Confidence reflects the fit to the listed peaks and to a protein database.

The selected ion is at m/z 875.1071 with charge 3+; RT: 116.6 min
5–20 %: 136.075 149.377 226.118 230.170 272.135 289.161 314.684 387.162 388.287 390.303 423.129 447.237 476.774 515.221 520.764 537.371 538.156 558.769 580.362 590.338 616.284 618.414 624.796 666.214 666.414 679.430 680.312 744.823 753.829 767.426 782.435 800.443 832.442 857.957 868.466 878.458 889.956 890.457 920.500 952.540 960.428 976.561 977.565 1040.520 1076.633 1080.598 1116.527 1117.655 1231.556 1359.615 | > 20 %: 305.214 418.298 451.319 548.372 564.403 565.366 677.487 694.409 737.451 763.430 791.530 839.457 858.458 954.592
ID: (+304.21)-LFEC(+47.98)DRDQM(+15.99)YYNLLK(+304.21)
P(correct): 0.90
Also possible: -
Modified residues: a TMTpro tag on the N-terminus, trioxidation on C4, oxidation on M9 and a TMTpro tag on K15; Theoretical neutral mass: 2622.2955 Da; Error: +1.5 ppm; Bond coverage: 14 of 14; Source protein: Leucine-rich PPR motif-containing protein, mitochondrial (LRPPRC, P42704); Taxon: Homo sapiens; Neutral mass: 2622.299 Da; Order not shown by the fragments: none
Fragment annotation:
y1 +K(+304.21)	451.319
y2 +L	564.403
y3 +L	677.487
y4 +N	791.530
y5 +Y	954.592
y6 +Y	1117.655
y10++	832.442
y11++ +D	889.956
b1 +(+304.21)-L	418.298
b2 +F	565.366
b3 +E	694.409
b5 +C(+47.98)D	960.428
b6 +R	1116.527
b6++	558.769
b7 +D	1231.556
b7++	616.284
b8 +Q	1359.615
b8++	680.312
b9++ +M(+15.99)	753.829
y10-CH4SO++	800.443
y11-CH4SO++	857.957
b9-H2O++	744.823
a1	390.303
a2	537.371
a3	666.414
DR internal	272.135
DRD internal	387.162
C(+47.98)DR internal	423.129
DRDQ internal	515.221
C(+47.98)DRD internal	538.156
imm(Y)	136.075
whole tag	305.214
y11-CH4SO++ isotope	858.458
y11++ isotope	890.457

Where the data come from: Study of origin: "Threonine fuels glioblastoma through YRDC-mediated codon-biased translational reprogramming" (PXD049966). Sample organism: Homo sapiens. Sample details: strain: GSC456; material: glioblastoma stem cells; health: glioblastoma; fraction: 04. Protein cleavage by trypsin. Recorded with HCD fragmentation (instrument: Orbitrap Fusion Lumos).